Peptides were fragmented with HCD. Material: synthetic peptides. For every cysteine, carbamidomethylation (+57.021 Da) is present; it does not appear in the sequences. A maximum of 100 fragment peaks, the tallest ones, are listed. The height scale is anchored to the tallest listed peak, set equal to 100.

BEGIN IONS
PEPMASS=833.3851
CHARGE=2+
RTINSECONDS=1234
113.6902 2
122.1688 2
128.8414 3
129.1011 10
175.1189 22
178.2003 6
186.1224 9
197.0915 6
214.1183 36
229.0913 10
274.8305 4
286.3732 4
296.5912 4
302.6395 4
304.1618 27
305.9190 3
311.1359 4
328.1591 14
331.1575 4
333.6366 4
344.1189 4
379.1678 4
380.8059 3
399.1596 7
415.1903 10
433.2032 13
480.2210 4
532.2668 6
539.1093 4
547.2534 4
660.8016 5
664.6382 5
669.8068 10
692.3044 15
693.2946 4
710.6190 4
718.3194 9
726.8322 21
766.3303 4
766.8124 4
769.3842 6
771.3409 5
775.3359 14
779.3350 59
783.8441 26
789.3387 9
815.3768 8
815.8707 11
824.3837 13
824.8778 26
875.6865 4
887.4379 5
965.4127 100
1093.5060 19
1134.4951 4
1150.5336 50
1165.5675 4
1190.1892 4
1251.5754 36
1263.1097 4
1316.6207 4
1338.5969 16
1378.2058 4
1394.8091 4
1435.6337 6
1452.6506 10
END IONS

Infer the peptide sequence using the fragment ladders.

Since the precursor at m/z 833.3851 has charge 2+, its neutral mass is 1664.756 Da.

Beginning at water plus a proton (19.018), read the y ions from the C-terminus:
y1 175.1189: +156.1011 = R
y2 304.1618: +129.0429 = E
y3 433.2032: +129.0414 = E
y4 532.2668: +99.0636 = V
y5 692.3044: +160.0376 = C(+57.02)
y6 779.3350: +87.0306 = S
y7 965.4127: +186.0777 = W
y8 1093.5060: +128.0933 = K
y9 1150.5336: +57.0276 = G
y10 1251.5754: +101.0418 = T
y11 1338.5969: +87.0215 = S
y12 1452.6506: +114.0537 = N
Gap from the last y ion to MH+: 213.11 = a gap consistent with G + R, or N + V

b fragments, read from the N-terminus, starting with one proton (1.007):
b2 214.1183: +213.1110 = a gap consistent with G + R, or N + V
b3 328.1591: +114.0408 = N
b4 415.1903: +87.0312 = S
b? 887.4379: +472.2476 = an unresolved gap
b? 1134.4951: +247.0572 = a gap consistent with C(+57.02) + S

Partial sequence: [213.1110]NSTGKWSCVEER.

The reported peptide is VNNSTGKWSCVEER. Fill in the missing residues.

213.1110: VN, 213.111 by calculation
The whole peptide comes to 1664.758 Da, against 1664.756 measured.

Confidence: secure, 99%
Labelled peaks: 175.1189 = y1 | 186.1224 = a2 | 197.0915 = b2-NH3 | 214.1183 = b2 | 229.0913 = internal-NN | 304.1618 = y2 | 311.1359 = b3-NH3 | 328.1591 = b3 | 415.1903 = b4 | 433.2032 = y3 | 532.2668 = y4 | 547.2534 = y8^2+ | 660.8016 = y11-H2O^2+ | 669.8068 = y11^2+ | 692.3044 = y5 | 718.3194 = y12-NH3^2+ | 726.8322 = y12^2+ | 775.3359 = y13-NH3^2+ | 779.3350 = y6 | 783.8441 = y13^2+ | 824.3837 = parent-H2O^2+ | 824.8778 = parent-NH3^2+ | 887.4379 = b8 | 965.4127 = y7 | 1093.5060 = y8 | 1134.4951 = b10 | 1150.5336 = y9 | 1251.5754 = y10 | 1338.5969 = y11 | 1435.6337 = y12-NH3 | 1452.6506 = y12